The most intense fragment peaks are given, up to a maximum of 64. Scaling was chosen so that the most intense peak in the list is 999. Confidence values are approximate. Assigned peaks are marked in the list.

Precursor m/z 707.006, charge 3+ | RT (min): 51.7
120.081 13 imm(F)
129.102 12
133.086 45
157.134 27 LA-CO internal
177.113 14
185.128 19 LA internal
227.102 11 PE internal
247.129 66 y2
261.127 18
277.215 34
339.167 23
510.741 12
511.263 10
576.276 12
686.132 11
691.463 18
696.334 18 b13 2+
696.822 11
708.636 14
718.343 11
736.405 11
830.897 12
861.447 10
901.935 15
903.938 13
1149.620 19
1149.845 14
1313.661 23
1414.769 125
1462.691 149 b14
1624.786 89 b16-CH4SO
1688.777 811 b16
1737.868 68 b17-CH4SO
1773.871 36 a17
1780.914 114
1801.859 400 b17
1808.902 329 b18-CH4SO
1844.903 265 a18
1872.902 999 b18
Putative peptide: GFIQDRAGRM(ox)GGEAPELALD
Conf.: 90%
Monoisotopic mass: 2118.0164 Da; Matched intensity: 85%; Backbone bonds with an ion: 5 of 19; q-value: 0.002; Protein: Apoptosis regulator BAX (BAX, Q07812); Residues the ladder does not order: G1-E13, P15-E16, L19-D20

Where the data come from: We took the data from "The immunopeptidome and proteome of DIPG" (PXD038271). The origin of the sample is Homo sapiens. A protease was not used on the sample before the peptides were measured.